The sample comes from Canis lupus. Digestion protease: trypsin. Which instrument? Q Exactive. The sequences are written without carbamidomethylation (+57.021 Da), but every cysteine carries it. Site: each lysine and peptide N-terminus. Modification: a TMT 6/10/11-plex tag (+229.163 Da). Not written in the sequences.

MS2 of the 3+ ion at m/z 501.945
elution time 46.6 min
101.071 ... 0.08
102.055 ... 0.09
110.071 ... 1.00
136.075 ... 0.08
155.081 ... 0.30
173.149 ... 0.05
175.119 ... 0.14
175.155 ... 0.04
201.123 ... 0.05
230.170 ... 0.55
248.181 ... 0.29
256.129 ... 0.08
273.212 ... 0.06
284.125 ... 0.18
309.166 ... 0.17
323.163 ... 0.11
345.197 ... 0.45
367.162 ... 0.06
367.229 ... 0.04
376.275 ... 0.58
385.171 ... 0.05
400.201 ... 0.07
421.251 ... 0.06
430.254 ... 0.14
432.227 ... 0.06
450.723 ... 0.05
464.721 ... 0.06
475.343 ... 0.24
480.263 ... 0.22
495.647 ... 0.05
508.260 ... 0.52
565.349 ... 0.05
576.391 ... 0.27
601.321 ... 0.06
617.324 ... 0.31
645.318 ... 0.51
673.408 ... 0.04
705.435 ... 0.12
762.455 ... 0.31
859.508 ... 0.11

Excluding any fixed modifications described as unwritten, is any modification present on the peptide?
No modification to report.

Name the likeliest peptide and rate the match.
DYHPGETVK
Match confidence: secure
Other candidates: none in contention

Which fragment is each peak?
102.055 -> immonium E, 110.071 -> immonium H, 136.075 -> immonium Y, 155.081 -> PG internal, 201.123 -> TV internal, 230.170 -> intact tag, 284.125 -> PGE internal, 323.163 -> b3++, 345.197 -> b1, 376.275 -> y1, 385.171 -> PGET internal, 400.201 -> b5++, 421.251 -> y6-H2O++, 430.254 -> y6++, 464.721 -> b6++, 475.343 -> y2, 480.263 -> a2, 508.260 -> b2, 576.391 -> y3, 617.324 -> a3, 645.318 -> b3, 705.435 -> y4, 762.455 -> y5, 859.508 -> y6

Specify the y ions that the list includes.
y1, y2, y3, y4, y5 and y6.